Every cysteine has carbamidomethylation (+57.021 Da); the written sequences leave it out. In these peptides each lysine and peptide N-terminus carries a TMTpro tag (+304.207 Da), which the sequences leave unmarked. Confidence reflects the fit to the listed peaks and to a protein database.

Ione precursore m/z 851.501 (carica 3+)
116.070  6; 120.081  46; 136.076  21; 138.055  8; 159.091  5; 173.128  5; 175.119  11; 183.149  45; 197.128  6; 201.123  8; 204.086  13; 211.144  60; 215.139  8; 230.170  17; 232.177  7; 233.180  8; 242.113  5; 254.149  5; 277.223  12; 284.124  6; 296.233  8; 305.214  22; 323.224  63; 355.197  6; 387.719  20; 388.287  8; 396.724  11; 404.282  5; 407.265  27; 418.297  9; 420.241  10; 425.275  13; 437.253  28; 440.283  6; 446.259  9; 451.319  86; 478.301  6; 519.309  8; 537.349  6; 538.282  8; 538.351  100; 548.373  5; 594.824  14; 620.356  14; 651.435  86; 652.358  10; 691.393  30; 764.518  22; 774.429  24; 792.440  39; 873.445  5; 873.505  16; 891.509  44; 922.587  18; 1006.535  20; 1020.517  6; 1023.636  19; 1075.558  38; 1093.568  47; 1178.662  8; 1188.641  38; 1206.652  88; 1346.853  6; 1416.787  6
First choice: DVTATVDSLPLITASILSK
Confidence: 99%
Cleavages seen: 16 of 18
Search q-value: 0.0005
Source protein: Thymidine phosphorylase (TYMP, P19971)
Order not fixed by the main ion series: P10-L11, A14-S15
What each peak is: {"int. VT-CO": 173.128, "int. LP-CO": 183.149, "int. IT-H2O": 197.128, "int. VT": 201.123, "int. LP": 211.144, "int. IT": 215.139, "cleaved tag": 305.214, "b(1)+": 420.241, "int. PLIT": 425.275, "y(1)+": 451.319, "b(2)+": 519.309, "y(2)+": 538.351, "b(3)+": 620.356, "y(3)+": 651.435, "b(4)+": 691.393, "y(4)+": 764.518, "b(5)-H2O+": 774.429, "b(5)+": 792.440, "b(6)-H2O+": 873.505, "b(6)+": 891.509, "y(6)+": 922.587, "b(7)+": 1006.535, "y(7)+": 1023.636, "b(8)-H2O+": 1075.558, "b(8)+": 1093.568, "a(9)+": 1178.662, "b(9)-H2O+": 1188.641, "b(9)+": 1206.652, "y(10)+": 1346.853, "b(11)+": 1416.787}

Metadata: Origin (species): Homo sapiens. The digestion used trypsin. MS instrument: Orbitrap Exploris 480 | fragmentation: HCD.